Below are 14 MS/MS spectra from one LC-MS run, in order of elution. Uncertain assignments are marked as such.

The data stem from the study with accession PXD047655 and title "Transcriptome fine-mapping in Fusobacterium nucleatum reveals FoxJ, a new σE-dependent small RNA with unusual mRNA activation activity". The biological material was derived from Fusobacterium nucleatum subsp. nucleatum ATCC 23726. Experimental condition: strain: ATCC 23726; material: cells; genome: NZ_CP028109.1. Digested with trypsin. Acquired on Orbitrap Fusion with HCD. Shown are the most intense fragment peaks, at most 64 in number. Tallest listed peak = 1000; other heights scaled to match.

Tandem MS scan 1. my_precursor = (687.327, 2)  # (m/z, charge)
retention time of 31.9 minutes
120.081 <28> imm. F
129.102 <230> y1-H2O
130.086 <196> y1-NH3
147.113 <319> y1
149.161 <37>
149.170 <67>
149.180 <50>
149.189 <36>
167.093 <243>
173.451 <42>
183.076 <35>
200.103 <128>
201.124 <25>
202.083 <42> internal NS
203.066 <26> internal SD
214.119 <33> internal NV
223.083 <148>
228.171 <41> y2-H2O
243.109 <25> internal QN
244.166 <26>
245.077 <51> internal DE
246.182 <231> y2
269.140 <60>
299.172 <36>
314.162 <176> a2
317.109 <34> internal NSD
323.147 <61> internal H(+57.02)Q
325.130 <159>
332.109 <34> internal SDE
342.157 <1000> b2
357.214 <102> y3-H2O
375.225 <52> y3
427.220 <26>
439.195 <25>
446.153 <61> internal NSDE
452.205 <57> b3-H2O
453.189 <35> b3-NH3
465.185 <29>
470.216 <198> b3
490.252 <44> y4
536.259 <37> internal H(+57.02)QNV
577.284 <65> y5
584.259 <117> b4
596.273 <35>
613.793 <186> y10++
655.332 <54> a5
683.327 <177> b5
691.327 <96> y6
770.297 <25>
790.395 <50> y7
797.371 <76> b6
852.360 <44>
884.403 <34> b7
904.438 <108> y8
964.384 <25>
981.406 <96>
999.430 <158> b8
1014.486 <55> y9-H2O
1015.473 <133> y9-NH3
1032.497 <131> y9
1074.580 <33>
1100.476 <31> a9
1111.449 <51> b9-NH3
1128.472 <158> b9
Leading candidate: FH(+57.02)QNVNSDEVK
Confidence: favoured

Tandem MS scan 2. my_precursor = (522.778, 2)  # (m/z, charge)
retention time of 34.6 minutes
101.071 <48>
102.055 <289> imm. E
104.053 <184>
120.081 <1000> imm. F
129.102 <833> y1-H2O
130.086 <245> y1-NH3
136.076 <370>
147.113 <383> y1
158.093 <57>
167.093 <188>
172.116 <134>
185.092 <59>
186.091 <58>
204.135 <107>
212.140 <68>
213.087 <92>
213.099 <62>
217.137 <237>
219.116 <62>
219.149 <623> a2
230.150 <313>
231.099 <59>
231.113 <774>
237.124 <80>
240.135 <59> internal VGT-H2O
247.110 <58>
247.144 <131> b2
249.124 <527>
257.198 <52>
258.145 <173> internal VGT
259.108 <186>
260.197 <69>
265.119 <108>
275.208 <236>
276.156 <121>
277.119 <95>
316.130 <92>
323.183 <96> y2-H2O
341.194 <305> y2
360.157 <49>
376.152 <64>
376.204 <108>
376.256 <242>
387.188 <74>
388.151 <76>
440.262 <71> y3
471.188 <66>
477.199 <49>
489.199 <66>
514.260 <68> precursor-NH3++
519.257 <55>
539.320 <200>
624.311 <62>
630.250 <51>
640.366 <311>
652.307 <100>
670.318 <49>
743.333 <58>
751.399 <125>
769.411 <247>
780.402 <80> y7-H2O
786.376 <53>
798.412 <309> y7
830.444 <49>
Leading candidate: FVGTAEVH(+57.02)K
Confidence: uncertain

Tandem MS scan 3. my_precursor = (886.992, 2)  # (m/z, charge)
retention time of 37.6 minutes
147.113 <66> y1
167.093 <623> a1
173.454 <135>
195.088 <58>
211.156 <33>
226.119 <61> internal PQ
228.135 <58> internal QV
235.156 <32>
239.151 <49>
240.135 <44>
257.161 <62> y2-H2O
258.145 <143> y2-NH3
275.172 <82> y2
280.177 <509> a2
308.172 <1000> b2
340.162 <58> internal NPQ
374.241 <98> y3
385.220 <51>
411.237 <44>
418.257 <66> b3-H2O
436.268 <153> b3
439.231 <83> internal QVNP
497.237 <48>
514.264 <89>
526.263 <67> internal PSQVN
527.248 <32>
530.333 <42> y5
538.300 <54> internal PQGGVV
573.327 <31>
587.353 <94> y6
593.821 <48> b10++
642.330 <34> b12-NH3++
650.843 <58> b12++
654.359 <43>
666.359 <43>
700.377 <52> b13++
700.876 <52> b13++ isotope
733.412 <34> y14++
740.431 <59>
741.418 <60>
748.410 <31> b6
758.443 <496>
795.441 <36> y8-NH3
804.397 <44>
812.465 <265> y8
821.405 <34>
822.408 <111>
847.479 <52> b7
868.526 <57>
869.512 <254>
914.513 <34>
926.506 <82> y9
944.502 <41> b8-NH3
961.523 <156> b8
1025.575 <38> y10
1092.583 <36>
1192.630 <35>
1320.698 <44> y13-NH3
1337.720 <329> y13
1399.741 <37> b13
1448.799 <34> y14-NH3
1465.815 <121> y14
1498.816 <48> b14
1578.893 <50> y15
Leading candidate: H(+57.02)LKPSQVNPQGGVVQK
Confidence: probable
Monoisotopic mass: 1771.9693 Da

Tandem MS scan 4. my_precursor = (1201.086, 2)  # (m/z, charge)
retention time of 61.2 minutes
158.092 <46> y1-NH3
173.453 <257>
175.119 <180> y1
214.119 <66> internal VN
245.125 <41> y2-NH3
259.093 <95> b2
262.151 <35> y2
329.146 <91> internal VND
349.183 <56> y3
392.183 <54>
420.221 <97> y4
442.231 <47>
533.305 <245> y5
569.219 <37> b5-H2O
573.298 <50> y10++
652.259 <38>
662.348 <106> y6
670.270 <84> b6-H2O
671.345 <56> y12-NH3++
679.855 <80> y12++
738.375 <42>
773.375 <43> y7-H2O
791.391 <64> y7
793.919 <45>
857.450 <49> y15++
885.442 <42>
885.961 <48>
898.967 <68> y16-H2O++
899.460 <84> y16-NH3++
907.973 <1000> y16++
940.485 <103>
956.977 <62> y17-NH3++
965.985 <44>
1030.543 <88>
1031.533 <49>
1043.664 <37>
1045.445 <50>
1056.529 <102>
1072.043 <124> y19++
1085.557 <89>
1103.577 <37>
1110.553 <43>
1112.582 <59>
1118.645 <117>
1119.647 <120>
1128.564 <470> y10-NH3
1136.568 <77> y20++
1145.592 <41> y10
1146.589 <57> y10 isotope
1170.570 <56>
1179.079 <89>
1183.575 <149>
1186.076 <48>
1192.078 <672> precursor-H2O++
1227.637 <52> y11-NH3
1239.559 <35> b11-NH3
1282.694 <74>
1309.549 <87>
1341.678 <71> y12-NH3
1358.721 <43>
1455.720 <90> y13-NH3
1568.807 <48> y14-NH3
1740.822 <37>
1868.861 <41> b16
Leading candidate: EEVNDTQLNNVPTREEIASSR
Confidence: secure
Monoisotopic mass: 2400.1517 Da
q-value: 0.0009
Peptide ends: one end was not made by the enzyme

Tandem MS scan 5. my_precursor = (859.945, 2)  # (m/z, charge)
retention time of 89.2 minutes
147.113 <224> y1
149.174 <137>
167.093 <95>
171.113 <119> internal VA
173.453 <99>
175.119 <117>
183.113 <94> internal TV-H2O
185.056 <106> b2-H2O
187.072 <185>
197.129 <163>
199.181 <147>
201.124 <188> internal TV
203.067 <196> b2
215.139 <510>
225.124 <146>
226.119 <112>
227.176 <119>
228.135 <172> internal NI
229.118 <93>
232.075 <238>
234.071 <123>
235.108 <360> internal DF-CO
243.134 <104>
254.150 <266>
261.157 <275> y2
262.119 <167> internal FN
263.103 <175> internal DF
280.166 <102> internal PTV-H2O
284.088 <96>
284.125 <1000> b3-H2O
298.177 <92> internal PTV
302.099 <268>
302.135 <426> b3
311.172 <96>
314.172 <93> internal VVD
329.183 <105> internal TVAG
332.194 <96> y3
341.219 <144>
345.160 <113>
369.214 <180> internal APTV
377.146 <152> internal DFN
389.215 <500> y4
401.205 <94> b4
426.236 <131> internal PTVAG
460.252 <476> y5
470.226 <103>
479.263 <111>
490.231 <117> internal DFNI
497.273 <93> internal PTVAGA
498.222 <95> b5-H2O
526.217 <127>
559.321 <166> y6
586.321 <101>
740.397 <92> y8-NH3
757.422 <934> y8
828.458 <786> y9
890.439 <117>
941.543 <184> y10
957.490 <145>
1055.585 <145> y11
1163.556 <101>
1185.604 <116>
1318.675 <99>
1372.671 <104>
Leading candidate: DSVVDFNIAPTVAGANK at M+1
Confidence: secure
Monoisotopic mass: 1716.8683 Da
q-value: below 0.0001

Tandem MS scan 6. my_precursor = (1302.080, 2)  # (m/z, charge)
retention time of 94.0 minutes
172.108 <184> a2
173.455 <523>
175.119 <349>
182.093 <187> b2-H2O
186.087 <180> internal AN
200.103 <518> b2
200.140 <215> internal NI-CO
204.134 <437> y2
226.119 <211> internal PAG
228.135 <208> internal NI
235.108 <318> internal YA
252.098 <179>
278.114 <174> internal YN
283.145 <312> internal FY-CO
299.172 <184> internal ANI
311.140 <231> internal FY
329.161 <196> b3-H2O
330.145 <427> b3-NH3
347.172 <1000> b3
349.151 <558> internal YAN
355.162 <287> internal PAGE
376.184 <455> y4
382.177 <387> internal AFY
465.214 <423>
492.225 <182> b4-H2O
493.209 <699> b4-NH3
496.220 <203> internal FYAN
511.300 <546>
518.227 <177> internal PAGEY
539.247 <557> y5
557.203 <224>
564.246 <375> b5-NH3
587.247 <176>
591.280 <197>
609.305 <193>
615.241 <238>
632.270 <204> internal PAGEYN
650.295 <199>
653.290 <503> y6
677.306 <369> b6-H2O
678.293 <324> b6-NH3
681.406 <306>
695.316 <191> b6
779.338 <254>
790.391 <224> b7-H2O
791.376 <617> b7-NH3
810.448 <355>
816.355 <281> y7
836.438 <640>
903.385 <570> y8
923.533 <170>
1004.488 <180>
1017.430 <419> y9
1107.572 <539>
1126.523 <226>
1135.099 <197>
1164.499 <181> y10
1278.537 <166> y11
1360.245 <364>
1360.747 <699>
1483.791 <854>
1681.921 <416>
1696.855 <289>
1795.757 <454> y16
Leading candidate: QAFYANIPAGEYNFNSYNYGN(+0.98)GK
Confidence: secure
Monoisotopic mass: 2602.1401 Da
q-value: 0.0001

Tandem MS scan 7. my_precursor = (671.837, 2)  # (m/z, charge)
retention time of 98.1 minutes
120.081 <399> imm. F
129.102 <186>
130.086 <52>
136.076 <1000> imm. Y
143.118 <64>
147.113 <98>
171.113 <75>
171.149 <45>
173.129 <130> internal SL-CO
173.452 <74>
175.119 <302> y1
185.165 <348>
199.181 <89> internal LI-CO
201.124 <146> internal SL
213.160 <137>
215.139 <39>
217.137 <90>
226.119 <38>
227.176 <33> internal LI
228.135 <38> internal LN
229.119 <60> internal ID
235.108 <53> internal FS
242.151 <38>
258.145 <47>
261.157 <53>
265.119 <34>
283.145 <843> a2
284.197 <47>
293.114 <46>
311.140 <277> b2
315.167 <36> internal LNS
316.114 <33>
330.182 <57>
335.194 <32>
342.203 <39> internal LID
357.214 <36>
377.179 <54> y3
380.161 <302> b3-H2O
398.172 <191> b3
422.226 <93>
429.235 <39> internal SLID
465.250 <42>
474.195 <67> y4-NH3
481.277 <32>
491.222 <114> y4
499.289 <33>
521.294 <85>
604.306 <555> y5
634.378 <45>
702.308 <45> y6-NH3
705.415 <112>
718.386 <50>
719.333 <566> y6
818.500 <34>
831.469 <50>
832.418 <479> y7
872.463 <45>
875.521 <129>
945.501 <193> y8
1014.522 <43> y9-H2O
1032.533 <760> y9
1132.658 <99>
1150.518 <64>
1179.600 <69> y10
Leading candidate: YFSLIDLNSDR
Confidence: secure
Monoisotopic mass: 1341.6565 Da
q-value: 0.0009
Peptide ends: one end was not made by the enzyme

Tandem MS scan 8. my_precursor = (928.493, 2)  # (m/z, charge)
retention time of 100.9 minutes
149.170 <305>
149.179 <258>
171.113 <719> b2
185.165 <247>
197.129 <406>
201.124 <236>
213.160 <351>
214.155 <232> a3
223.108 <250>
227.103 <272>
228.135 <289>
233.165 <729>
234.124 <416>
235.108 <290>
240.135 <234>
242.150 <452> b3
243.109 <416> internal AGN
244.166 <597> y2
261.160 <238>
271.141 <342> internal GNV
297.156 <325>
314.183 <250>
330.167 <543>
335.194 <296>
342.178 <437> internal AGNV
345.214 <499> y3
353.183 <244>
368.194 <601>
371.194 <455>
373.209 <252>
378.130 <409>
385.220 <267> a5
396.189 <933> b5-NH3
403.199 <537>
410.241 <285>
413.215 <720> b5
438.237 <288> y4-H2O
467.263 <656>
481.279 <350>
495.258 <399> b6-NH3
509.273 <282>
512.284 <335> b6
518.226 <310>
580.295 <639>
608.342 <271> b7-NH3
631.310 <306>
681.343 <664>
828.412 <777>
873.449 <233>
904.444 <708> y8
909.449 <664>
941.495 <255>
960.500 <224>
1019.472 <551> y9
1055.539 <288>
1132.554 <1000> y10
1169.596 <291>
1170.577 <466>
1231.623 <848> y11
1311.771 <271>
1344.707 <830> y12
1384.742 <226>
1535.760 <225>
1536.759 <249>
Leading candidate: VAAGNVLVLDYDGIE(-18.01)TPK
Confidence: uncertain
Could also be: VAAGNVLVLDYD(-18.01)GIETPK, outside chance
Too few site-determining ions to place the modification firmly.

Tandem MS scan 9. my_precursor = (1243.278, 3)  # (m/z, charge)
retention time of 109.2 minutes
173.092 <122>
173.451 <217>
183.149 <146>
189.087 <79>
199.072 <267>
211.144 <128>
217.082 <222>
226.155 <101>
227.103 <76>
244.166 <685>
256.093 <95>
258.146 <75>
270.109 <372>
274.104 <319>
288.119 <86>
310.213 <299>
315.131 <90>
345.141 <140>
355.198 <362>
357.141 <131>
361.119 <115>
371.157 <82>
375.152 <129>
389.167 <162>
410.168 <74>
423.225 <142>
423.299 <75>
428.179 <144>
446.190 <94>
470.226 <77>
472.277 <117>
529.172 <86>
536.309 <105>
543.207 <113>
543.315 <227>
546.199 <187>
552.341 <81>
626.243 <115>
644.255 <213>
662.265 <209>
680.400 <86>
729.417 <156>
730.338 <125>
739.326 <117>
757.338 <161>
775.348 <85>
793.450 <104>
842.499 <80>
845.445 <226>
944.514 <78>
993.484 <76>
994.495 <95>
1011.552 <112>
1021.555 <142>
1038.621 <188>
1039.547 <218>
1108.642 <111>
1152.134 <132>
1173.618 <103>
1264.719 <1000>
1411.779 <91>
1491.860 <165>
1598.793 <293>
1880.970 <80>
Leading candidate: not identified

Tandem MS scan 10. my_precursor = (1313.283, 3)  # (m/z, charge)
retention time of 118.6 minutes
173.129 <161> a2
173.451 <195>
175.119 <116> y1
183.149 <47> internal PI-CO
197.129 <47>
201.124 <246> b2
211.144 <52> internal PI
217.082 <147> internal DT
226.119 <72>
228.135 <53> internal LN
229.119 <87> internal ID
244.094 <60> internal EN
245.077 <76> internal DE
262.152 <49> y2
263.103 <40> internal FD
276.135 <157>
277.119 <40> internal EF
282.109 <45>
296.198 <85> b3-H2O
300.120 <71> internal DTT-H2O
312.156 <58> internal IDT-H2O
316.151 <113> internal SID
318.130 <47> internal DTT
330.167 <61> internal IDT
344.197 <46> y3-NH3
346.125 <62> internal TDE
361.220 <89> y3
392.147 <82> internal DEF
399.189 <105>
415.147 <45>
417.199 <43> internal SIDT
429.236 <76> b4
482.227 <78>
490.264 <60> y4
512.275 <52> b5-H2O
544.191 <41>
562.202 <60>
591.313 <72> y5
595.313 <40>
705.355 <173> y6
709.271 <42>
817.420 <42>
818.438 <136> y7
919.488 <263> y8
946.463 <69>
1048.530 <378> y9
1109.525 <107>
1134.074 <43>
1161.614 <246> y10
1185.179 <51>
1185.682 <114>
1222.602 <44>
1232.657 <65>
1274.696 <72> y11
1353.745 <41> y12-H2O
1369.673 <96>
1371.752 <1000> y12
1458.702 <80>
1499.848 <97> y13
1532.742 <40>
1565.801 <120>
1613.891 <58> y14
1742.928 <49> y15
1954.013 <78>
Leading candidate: LSIDTTDEFYENENNFFDENKPIIETLNTEVSR at M+1
Confidence: uncertain
Could also be: LSIDTTDEFYENENN(+0.98)FFDENKPIIETLNTEVSR, outside chance; LSIDTTDEFYEN(+0.98)ENNFFDENKPIIETLNTEVSR, outside chance; LSIDTTDEFYENEN(+0.98)NFFDENKPIIETLNTEVSR, outside chance

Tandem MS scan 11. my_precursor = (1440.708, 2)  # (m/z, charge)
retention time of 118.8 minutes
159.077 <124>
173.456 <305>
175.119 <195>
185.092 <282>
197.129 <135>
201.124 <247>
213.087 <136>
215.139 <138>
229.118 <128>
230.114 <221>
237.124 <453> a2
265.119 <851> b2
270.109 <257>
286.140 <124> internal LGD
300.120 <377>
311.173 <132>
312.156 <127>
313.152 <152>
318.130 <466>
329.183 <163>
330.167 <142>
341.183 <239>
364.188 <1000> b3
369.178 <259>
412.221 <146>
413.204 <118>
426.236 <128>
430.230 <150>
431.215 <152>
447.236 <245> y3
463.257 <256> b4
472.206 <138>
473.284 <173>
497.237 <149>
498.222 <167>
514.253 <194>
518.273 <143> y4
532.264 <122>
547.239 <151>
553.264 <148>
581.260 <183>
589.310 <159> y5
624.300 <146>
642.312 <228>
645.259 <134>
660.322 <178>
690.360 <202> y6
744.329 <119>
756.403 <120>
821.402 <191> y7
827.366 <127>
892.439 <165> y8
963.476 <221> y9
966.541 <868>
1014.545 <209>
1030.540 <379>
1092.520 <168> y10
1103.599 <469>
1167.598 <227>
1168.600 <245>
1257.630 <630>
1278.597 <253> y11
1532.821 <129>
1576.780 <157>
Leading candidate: TYVVLGDGEIQEGQIWEAAMTAAHYK
Confidence: favoured
Could also be: TYVILGDGEVQEGQIWEAAMTAAHYK, outside chance
More than one sequence is compatible with the scan.

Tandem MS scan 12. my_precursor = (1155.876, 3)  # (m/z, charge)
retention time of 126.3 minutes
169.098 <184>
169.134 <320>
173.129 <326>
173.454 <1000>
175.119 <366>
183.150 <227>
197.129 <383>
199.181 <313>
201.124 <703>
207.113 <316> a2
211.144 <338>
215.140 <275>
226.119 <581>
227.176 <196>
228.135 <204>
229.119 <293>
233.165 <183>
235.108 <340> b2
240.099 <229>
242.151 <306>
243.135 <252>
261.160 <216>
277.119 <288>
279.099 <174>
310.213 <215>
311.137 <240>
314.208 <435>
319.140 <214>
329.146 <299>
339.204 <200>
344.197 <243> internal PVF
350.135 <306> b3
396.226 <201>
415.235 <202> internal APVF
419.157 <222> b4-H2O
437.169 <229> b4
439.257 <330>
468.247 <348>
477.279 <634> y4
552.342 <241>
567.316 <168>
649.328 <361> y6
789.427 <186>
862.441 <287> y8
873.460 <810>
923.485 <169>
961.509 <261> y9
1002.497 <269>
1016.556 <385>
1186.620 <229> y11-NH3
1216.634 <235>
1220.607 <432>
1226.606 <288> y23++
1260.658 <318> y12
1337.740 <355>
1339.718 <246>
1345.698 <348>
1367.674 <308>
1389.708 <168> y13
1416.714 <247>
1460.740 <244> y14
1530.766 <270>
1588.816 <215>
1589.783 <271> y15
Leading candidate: AYDSVEFMAPVFAGDYIEAEGEIVNVGN(+0.98)SSRK
Confidence: probable
Monoisotopic mass: 3464.6082 Da
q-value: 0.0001

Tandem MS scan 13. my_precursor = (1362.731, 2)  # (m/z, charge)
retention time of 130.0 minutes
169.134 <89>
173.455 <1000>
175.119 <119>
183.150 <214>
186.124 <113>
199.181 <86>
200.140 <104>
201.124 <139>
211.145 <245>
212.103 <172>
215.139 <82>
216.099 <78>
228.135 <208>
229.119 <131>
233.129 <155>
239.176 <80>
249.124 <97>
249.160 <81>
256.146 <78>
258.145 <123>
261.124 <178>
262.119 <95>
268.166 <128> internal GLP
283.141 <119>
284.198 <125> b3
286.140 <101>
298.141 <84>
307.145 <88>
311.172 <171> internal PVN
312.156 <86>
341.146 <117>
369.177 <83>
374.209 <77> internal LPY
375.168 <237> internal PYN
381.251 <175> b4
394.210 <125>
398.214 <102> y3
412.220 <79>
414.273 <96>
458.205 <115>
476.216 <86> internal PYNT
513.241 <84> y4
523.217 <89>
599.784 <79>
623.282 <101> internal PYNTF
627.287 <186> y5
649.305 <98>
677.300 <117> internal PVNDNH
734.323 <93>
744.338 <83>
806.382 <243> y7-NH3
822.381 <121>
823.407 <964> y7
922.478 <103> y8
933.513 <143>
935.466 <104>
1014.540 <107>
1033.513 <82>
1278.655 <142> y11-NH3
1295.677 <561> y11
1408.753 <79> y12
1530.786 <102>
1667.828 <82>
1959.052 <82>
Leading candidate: LGLPLPYNTFGAAIPYLVPVNDNHK at M+1
Confidence: favoured
Could also be: LGLPLPYN(+0.98)TFGAAIPYLVPVNDNHK, outside chance
The 1 Da shift has two readings: isotope or deamidation.

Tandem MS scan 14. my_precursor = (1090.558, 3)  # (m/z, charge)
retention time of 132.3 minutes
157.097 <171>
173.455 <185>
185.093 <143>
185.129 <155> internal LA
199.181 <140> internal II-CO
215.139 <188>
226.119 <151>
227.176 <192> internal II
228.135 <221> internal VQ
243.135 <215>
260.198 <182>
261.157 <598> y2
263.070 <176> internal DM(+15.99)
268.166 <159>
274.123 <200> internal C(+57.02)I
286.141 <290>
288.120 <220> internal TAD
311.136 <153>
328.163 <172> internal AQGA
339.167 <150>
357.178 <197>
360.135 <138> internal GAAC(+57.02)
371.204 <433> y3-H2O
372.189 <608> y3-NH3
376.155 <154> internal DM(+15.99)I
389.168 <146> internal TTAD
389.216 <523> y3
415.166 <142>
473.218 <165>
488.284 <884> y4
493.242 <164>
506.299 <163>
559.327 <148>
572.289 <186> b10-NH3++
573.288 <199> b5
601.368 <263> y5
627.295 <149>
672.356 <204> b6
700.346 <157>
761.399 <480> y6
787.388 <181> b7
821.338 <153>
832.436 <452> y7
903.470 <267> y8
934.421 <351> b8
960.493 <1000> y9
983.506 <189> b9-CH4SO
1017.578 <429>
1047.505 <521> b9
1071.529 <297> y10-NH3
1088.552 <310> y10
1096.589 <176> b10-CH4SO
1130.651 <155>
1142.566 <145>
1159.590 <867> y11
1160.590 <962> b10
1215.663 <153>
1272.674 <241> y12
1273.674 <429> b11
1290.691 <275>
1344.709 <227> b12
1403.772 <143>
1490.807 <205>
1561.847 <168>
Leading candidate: ISKEDVDM(+15.99)IILATTTADYIAQGAAC(+57.02)IVQNK at M+1
Confidence: secure
Monoisotopic mass: 3267.6367 Da
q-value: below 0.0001